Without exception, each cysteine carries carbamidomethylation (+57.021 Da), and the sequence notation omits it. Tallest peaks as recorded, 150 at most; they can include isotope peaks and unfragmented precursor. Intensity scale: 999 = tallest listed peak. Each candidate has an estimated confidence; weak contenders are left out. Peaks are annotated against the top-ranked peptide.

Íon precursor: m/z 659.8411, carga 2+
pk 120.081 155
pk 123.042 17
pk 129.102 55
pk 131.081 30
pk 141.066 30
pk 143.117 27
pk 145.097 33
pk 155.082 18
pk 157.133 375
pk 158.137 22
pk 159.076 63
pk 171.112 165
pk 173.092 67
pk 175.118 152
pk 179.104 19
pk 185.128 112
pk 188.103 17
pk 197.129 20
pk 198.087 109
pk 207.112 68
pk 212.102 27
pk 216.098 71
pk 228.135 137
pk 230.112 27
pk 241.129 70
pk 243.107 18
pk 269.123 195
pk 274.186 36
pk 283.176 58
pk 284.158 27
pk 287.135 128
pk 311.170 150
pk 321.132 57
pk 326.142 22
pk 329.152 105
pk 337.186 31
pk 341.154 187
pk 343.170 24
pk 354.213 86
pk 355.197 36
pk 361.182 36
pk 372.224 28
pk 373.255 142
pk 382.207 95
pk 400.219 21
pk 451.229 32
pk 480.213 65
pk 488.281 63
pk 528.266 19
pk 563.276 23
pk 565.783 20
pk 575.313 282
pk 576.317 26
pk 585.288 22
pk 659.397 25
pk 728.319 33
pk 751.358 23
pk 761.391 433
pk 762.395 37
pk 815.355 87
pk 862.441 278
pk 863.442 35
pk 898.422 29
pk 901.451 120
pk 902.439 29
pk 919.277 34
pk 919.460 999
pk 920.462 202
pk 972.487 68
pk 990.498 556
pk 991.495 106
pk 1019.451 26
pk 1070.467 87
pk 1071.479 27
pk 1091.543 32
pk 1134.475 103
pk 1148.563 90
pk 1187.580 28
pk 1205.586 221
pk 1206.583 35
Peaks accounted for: 175.118 y1 +R, 274.186 y2 +V, 373.255 y3 +V, 488.281 y4 +D, 575.313 y5 +S, 761.391 y6 +W, 862.441 y7 +T, 919.460 y8 +G, 990.498 y9 +A, 1091.543 y10 +T, 1148.563 y11 +G, 1205.586 y12 +G, 171.112 b2 +LG, 228.135 b3 +G, 400.219 b5 +TA, 901.451 y8-H2O, 902.439 y8-NH3, 451.229 y8-H2O++, 972.487 y9-H2O, 565.783 y11-H2O++, 1187.580 y12-H2O, 311.170 b4-H2O, 382.207 b5-H2O, 143.117 a2, 372.224 a5, 131.081 internal GT-CO, 141.066 internal GT-H2O, 145.097 internal TA-CO, 155.082 internal TA-H2O, 159.076 internal GT, 173.092 internal TA, 198.087 internal GGT-H2O, 212.102 internal GTA-H2O, 216.098 internal GGT, 230.112 internal GTA, 287.135 internal GGTA, 576.317 y5 isotope, 762.395 y6 isotope, 863.442 y7 isotope, 920.462 y8 isotope, 991.495 y9 isotope, 1206.583 y12 isotope
Proposed peptide: LGGTAGTWSDVVR
Estimated confidence: 0.99
PTMs: none
Elemental formula: C57H91N17O19
Error: -0.1 ppm
Bond coverage: 12 of 12
Source protein: Adrenodoxin reductase (EZY10, A2PZC1)
Organism: Chlamydomonas reinhardtii
Neutral mass: 1317.668 Da

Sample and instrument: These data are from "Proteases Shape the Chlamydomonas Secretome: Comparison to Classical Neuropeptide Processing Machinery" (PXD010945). Origin (species): Chlamydomonas reinhardtii. Sample details: material: soluble secretome of mating gametes; extract: SDS-PAGE gel slice, tryptic digest. The sample was digested using trypsin. The mass spectrometer used for acquisition was Orbitrap Fusion.